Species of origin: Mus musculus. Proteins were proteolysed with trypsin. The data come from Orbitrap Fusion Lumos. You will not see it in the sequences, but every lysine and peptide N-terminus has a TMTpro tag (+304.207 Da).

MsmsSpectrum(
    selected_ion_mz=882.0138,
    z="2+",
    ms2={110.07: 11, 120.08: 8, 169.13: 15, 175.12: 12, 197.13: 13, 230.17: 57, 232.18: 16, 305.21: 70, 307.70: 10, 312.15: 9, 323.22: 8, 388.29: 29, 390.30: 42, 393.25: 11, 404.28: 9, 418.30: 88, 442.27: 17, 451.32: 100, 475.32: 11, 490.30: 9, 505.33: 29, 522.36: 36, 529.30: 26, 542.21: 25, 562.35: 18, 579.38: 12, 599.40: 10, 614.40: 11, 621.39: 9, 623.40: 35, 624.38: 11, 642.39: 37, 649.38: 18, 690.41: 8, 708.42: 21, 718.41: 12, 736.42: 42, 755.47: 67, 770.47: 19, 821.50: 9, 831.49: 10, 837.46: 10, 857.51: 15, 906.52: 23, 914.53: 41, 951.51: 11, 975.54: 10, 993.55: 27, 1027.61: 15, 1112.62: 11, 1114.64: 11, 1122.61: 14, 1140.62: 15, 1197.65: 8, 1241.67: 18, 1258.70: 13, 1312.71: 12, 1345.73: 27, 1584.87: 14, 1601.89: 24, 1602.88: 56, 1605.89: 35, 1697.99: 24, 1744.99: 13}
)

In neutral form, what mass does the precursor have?
The neutral mass is 1762.013 Da, from (m/z − 1.00728) × 2.

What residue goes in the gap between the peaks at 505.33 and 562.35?
The two peaks differ by 57.02; this matches glycine (G), residue mass 57.02.

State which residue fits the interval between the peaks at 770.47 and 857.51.
The interval measures 87.04 and matches serine (S), residue mass 87.03.

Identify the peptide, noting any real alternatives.
LSGSSLGSFTAK (almost certain, 99%)

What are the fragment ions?
120.08 (imm F) | 305.21 (tag ion) | 390.30 (a1) | 418.30 (b1) | 451.32 (y1) | 505.33 (b2) | 522.36 (y2) | 562.35 (b3) | 621.39 (a4) | 623.40 (y3) | 649.38 (b4) | 708.42 (a5) | 718.41 (b5-H2O) | 736.42 (b5) | 770.47 (y4) | 831.49 (b6-H2O) | 857.51 (y5) | 906.52 (b7) | 914.53 (y6) | 975.54 (b8-H2O) | 993.55 (b8) | 1027.61 (y7) | 1112.62 (a9) | 1114.64 (y8) | 1122.61 (b9-H2O) | 1140.62 (b9) | 1241.67 (b10) | 1258.70 (y10) | 1312.71 (b11) | 1345.73 (y11)

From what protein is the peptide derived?
E3 ubiquitin-protein ligase RNF213 (Rnf213, E9Q555), residues 3229 to 3240.